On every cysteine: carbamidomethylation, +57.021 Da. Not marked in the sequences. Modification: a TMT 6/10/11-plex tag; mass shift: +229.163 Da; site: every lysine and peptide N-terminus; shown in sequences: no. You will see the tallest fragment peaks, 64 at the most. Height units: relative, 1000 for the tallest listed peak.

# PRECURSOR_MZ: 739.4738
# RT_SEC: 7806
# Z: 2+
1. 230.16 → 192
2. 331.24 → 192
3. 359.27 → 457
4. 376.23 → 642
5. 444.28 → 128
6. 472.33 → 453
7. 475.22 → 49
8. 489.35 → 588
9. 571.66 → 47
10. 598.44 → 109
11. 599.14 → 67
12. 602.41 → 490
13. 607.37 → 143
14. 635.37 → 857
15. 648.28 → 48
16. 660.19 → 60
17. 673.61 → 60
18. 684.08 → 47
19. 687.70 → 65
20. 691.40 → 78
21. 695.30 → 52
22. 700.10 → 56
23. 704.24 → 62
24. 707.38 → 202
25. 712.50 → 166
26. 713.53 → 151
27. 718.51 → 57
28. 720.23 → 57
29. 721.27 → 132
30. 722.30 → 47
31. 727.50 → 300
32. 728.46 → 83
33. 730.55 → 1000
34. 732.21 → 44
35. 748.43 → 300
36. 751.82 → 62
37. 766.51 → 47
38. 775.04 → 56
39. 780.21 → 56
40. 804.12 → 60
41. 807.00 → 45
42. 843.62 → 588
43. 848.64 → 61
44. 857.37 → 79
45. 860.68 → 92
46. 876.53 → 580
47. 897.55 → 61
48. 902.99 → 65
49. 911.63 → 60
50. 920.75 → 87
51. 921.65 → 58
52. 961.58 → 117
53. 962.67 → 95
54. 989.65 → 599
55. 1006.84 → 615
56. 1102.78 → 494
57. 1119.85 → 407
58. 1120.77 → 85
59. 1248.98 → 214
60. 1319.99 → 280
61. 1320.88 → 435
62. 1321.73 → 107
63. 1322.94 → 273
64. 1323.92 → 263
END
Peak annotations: 331.24 a1; 359.27 b1; 376.23 y1; 444.28 a2; 472.33 b2; 489.35 y2; 602.41 y3; 607.37 a3; 635.37 b3; 712.50 y4-H2O; 748.43 b4; 843.62 y5; 876.53 b5; 961.58 a6; 989.65 b6; 1006.84 y6; 1102.78 b7; 1119.85 y7; 1120.77 y7 iso1
Putative peptide: ELYLQLLK
Conf.: almost certain
Monoisotopic mass: 1476.9321 Da; Source protein: Uncharacterized protein (PAPYR_4300, A0ABQ8UM87); Protein positions: 70-77; Protein's organism: Paratrimastix pyriformis; Measured neutral mass: 1476.933 Da

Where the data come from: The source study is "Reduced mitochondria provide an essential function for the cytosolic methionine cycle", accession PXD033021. This sample is of Paratrimastix pyriformis origin. The sample: material: cells; tmt channels: differential centrifugation subcellular fractions (LOPIT). Protease: trypsin. Data were collected with CID fragmentation on Orbitrap Fusion. Fragment masses are of low resolution, good to about 0.5 m/z.